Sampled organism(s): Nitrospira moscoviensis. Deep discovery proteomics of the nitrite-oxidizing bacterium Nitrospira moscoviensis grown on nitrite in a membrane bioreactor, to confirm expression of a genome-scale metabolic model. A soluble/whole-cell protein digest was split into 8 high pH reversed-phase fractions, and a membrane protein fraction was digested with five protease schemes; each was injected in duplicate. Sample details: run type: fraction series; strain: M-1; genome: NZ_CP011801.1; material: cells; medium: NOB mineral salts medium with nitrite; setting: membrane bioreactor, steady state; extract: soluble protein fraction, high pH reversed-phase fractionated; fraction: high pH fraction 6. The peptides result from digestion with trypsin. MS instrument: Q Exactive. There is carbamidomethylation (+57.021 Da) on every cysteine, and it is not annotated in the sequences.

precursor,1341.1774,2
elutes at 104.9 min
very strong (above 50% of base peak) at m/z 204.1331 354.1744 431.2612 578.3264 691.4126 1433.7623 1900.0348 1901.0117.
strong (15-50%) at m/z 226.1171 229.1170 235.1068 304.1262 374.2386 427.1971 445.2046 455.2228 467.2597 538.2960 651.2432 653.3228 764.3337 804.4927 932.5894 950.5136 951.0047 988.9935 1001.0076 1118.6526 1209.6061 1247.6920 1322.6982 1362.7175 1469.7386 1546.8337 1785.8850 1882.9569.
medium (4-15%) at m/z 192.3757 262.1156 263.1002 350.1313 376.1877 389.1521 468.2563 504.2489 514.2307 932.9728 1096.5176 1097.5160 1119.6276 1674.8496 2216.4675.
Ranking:
1. LDFSSMTPQQLADEGEKIIFGGIGK [very strong, 99%]
Mods: none | Elemental formula: C119H189N29O39S | Monoisotopic mass: 2680.3418 Da | Precursor mass error: -0.6 ppm | Matched intensity: 69% | Backbone bonds with an ion: 15 of 24 | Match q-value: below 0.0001 | From protein: Putative dihem cytochrome c (NITMOv2_3642, A0A0K2GGR8) | Species: Nitrospira moscoviensis | Neutral mass: 2680.340 Da | Residues the ladder does not order: L1-D2, S4-T7, P8-Q10, G15-E16, G22-I23, G24-K25
Assignments:
y6	578.3264
y18	1900.0348
y7	691.4126
int PQQ	354.1744
y2	204.1331
y14	1433.7623
y5	431.2612
y12	1247.6920
int PQQLAD	653.3228
y15	1546.8337
y11	1118.6526
int PQ	226.1171
y13	1362.7175
y18^2	950.5136
y4	374.2386
y8	804.4927
int PQQL	467.2597
int FS	235.1068
y18-NH3	1882.9569
y9	932.5894
b7-H2O	764.3337
int PQQLA	538.2960
b2	229.1170
int TPQQ	455.2228
b4-H2O	445.2046
int DF	263.1002
int DFS	350.1313
b3	376.1877
int FGG	262.1156